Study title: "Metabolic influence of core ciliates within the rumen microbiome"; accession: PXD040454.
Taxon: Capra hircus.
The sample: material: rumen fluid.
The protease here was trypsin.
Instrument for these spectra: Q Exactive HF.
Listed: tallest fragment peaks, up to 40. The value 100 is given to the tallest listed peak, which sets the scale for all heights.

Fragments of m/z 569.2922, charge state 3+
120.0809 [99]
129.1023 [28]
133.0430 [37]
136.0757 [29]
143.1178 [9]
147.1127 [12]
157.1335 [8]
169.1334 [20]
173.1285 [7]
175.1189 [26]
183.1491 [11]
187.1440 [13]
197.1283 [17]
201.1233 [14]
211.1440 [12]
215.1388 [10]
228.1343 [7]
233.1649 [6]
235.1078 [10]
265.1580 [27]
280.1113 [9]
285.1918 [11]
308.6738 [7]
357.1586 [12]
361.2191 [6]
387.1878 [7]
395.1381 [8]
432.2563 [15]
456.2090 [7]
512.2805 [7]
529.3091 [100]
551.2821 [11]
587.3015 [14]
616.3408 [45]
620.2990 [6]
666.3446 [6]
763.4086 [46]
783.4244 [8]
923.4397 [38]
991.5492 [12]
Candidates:
1) LGTDSLPVC[+57.0215]FSPASVR, probability 98%
Molecular formula: C74H120N20O24S; Intensity explained: 81%; Cleavages seen: 9 of 15; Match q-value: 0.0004; Observed mass: 1704.855 Da; Order taken from the database: L1-D4, S5-L6, P7-V8, S14-V15
Peak annotations: immonium F = 120.08 | immonium C(cam) = 133.04 | a2 = 143.12 | internal PV-CO = 169.13 | internal SL-CO = 173.13 | y1 = 175.12 | internal LP-CO = 183.15 | internal PV = 197.13 | internal SL = 201.12 | internal LP = 211.14 | internal FS = 235.11 | y5 2+ = 265.16 | y6 2+ = 308.67 | internal PVC[+57.0215] = 357.16 | y3 = 361.22 | b4 = 387.19 | internal C[+57.0215]FS = 395.14 | y4 = 432.26 | b5-H2O = 456.21 | y5-NH3 = 512.28 | y5 = 529.31 | y10-H2O 2+ = 551.28 | b6 = 587.30 | y6 = 616.34 | b7-H2O = 666.34 | y7 = 763.41 | b8 = 783.42 | y8 = 923.44